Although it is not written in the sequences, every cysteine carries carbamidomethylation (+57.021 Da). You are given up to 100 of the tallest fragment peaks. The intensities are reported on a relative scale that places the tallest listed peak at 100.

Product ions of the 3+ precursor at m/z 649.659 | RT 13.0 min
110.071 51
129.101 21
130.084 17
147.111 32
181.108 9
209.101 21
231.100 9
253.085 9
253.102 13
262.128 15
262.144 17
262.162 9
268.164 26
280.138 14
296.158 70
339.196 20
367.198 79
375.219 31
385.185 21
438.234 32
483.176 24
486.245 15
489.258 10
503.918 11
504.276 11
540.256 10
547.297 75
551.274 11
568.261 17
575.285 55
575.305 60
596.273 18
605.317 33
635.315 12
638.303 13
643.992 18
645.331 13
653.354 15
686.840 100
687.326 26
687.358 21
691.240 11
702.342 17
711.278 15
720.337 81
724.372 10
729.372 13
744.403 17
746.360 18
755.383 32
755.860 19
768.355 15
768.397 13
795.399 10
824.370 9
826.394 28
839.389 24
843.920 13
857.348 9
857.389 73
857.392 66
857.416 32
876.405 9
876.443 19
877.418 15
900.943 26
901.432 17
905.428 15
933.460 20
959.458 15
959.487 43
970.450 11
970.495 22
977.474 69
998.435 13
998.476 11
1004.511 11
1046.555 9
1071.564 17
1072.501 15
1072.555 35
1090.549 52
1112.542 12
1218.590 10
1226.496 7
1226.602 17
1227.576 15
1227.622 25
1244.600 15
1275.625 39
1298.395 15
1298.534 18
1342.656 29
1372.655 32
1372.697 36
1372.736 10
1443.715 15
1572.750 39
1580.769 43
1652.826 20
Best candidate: [Gln->pyro-Glu]-QALAAHPGFTIHDTELDK
Confidence: almost certain, 99%
Lower-ranked matches: none
Mods: cyclisation to pyroglutamate on the N-terminus | Calculated monoisotopic mass: 1945.9534 Da | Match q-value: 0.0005 | From protein: PepSY domain-containing protein (YA0595_24330, A0AAW4E675) | Position in protein: 47-64 | Organism: Pseudomonas syringae | Precursor neutral mass: 1945.955 Da | Residues the ladder does not order: Q1-L3
Identified fragments:
mz,ion
147.111,y1
262.144,y2
375.219,y3
504.276,y4
605.317,y5
720.337,y6
857.392,y7
970.495,y8
1218.590,y10
1275.625,y11
638.303,y11++
1372.655,y12
686.840,y12++
755.383,y13++
1580.769,y14
826.394,y15++
551.274,y15+++
296.158,b3
367.198,b4
438.234,b5
575.285,b6
729.372,b8
876.443,b9
977.474,b10
1090.549,b11
1227.622,b12
1342.656,b13
1443.715,b14
1572.750,b15
900.943,b17++
129.101,y1-H2O
130.084,y1-NH3
702.342,y6-H2O
839.389,y7-H2O
746.360,y13-H2O++
959.487,b10-H2O
1072.555,b11-H2O
268.164,a3
547.297,a6
643.992,p-NH3+++
181.108,internal-AH-CO
209.101,internal-AH
280.138,internal-AAH
110.071,imm. H

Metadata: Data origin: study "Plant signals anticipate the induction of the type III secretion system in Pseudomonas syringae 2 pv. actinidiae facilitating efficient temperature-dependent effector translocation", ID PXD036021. Organism of origin: Pseudomonas syringae. Recorded for this sample: material: culture supernatant (secretome); medium: hrp-inducing minimal medium (HIM). The protein sample was treated with trypsin for digestion. Acquired on TripleTOF 5600.